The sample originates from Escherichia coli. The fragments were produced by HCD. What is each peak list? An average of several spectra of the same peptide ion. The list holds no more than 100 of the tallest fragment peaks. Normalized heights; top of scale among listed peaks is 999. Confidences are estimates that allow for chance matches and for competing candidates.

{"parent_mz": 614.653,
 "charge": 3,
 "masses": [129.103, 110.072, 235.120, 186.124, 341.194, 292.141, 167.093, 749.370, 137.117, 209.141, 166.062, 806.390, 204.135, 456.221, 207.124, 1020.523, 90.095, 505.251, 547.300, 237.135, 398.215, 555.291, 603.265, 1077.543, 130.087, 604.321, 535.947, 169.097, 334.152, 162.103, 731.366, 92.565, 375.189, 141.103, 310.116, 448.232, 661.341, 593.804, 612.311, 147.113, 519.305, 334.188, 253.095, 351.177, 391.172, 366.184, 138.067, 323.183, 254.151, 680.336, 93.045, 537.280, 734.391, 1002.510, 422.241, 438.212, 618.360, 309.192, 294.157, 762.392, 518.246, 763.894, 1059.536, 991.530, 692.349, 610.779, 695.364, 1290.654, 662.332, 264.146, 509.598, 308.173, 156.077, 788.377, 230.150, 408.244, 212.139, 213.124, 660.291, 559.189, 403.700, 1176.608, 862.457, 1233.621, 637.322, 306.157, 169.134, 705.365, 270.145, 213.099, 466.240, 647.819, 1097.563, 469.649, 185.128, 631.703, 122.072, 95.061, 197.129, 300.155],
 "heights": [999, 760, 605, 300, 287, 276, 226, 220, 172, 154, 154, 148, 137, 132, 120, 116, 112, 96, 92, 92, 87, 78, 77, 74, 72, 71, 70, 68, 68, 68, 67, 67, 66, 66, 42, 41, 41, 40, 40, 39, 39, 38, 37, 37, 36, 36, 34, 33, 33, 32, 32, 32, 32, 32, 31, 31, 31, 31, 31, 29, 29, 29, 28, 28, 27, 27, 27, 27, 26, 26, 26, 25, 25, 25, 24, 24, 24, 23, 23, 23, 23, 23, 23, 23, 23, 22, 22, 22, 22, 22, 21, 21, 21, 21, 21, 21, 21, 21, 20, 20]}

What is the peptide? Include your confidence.
TK[+45.9877]PHVNVGTIGHVDHGK (prob. 99%)

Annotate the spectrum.
* 129.103 = y1-H2O
* 110.072 = imm H
* 186.124 = y2-H2O
* 341.194 = y3
* 749.370 = y7
* 204.135 = y2
* 456.221 = y4
* 1020.523 = y10
* 547.300 = b10²⁺
* 555.291 = y5
* 130.087 = y1-NH3
* 604.321 = internal PHVNVG
* 731.366 = y7-H2O
* 375.189 = y7²⁺
* 310.116 = internal DHG
* 448.232 = internal PHVN
* 147.113 = y1
* 334.188 = internal PHV
* 351.177 = internal HVN
* 366.184 = y7-H2O²⁺
* 323.183 = y3-H2O
* 537.280 = y5-H2O
* 1002.510 = y10-H2O
* 438.212 = y4-H2O
* 294.157 = internal GHV
* 692.349 = y6
* 308.173 = internal IGH
* 862.457 = y8

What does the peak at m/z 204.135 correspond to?
That's y2 at m/z 204.135, in other words the last 2 residues (GK), charge 1+.

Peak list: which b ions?
b10.